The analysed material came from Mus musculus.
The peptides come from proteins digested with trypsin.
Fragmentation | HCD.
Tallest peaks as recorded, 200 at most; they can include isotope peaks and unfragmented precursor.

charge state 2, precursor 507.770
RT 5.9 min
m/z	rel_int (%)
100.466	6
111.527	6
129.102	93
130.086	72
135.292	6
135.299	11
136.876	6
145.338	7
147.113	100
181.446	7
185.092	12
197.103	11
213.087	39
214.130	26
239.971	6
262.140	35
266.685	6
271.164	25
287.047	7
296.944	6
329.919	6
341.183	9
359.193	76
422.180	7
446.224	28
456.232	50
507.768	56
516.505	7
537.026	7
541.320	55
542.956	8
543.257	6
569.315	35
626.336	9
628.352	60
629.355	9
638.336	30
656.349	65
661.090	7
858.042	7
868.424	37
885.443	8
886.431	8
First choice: GRQNISPDK, 99%
Monoisotopic mass: 1013.5254 Da; Share of listed intensity explained: 83%; Bonds covered: 6 of 8; From protein: Cytoplasmic dynein 1 heavy chain 1 (Dync1h1, Q9JHU4); Precursor neutral mass: 1013.525 Da; Order not shown by the fragments: G1-R2, Q3-N4
Fragment annotation: {"147.113": "y1", "129.102": "y1-H2O", "359.193": "y3", "130.086": "y1-NH3", "656.349": "b6", "628.352": "a6", "507.768": "prec^2", "541.320": "a5", "456.232": "b4", "213.087": "internal-PD", "868.424": "b8", "569.315": "b5", "262.140": "y2", "638.336": "b6-H2O", "446.224": "y4", "214.130": "b2", "185.092": "internal-SP", "197.103": "b2-NH3", "341.183": "y3-H2O", "629.355": "a6 13C"}